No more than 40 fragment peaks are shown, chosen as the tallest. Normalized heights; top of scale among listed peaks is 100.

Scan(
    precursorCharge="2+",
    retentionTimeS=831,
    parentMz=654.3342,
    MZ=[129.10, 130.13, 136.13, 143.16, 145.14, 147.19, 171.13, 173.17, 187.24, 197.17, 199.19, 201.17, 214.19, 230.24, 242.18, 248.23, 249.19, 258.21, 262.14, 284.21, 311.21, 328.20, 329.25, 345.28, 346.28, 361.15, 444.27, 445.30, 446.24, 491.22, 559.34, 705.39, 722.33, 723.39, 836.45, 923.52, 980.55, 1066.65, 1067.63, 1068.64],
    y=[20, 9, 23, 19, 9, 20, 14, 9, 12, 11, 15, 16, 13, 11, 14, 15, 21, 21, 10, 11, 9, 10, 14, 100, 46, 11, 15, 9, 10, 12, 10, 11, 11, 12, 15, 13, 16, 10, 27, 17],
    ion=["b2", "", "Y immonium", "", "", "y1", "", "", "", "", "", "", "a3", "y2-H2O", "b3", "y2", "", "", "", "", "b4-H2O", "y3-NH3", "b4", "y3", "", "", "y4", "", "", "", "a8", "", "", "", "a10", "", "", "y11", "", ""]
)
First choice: AGISGSGGYNVPTK
Confidence: confident
Also possible: -
Mods: none; Monoisotopic mass: 1306.6517 Da; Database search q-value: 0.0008; Source protein: Fibroin heavy chain isoform X1 (LOC726750, A0A7M7GTK9); Protein's organism: Apis mellifera; Precursor neutral mass: 1306.654 Da

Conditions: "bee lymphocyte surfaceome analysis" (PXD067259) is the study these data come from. Species: Apis mellifera. Sample details: material: hemocytes; extract: cell-surface tryptic shaving peptides. Protease: trypsin. The peptide ions were fragmented by HCD; the mass spectrometer was Orbitrap Exploris 240. Fragment masses are of low resolution, good to about 0.5 m/z.